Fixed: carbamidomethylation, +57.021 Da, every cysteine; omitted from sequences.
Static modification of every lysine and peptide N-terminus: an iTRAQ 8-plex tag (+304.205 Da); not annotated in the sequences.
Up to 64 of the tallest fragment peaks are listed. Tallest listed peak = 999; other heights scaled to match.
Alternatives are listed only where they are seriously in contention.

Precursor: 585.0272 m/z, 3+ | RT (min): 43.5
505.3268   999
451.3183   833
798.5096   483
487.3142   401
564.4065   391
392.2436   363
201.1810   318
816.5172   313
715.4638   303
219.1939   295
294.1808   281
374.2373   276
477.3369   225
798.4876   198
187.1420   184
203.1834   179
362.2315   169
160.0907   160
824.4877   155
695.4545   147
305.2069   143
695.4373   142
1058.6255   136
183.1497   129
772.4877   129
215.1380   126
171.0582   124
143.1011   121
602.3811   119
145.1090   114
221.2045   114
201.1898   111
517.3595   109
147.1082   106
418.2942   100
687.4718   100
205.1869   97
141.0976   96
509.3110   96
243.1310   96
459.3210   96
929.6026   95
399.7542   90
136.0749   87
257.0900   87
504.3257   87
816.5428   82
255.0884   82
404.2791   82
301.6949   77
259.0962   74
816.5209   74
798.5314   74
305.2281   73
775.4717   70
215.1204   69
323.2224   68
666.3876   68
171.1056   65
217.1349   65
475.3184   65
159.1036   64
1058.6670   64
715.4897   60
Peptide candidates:
  SLPITIEMLK	secure
Modifications: only the fixed ones | Calculated mass: 1752.0681 Da | Matched intensity: 50% | Bonds covered: 9 of 9 | Source protein: Phosphatase and actin regulator 4 (Phactr4, Q501J7) | Taxon: Mus musculus | Observed mass: 1752.060 Da | Residues the ladder does not order: none
Peak assignments: 187.1420 -> internal-IT-CO; 215.1380 -> internal-IT; 392.2436 -> b1; 451.3183 -> y1; 477.3369 -> a2; 487.3142 -> b2-H2O; 505.3268 -> b2; 564.4065 -> y2; 602.3811 -> b3; 687.4718 -> a4; 695.4373 -> y3; 715.4638 -> b4; 798.5096 -> b5-H2O; 816.5172 -> b5; 824.4877 -> y4; 929.6026 -> b6; 1058.6255 -> b7

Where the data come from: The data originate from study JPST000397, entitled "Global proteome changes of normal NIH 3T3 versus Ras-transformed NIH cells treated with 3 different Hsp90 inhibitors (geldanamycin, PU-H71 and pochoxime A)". The sample under study is from Mus musculus. Cell pellets after 24 h inhibitor or DMSO treatment; tryptic digestion, iTRAQ 8-plex labelling, peptide fractionation, LC-MS/MS on TripleTOF 5600, quantification with ProteinPilot. Sample conditions: material: cultured fibroblast cells; time: 24 h treatment; medium: DMEM with 10% fetal bovine serum; mixed in run: normal NIH-3T3 and Ras-transformed NIH-3T3 cells treated with vehicle (DMSO), geldanamycin, PU-H71 or pochoxime A. Digestion was done with trypsin. Instrument = TripleTOF 5600.